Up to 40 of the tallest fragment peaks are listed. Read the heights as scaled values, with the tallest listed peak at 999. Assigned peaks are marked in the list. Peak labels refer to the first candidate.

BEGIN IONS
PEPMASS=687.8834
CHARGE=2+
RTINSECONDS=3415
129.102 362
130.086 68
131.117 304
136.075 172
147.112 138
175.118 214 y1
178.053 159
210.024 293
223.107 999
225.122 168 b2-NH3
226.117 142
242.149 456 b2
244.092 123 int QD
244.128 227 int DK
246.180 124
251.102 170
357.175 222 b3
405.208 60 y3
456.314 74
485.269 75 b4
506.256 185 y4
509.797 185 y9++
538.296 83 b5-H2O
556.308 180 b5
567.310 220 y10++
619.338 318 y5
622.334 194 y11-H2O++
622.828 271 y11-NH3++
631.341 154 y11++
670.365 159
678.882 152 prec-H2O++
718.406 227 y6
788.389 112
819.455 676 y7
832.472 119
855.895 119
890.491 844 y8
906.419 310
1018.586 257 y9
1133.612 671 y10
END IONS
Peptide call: LQDKATVLTTER - 0.99
Modified residues: none
Formula: C58H103N17O21
Error: +0.6 ppm
Cleavages seen: 10 of 11
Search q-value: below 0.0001
Neutral mass: 1373.752 Da
Order taken from the database: T10-E11

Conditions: Species listed for the study: Homo sapiens and Mus musculus. Digest: trypsin. Instrument | Q Exactive.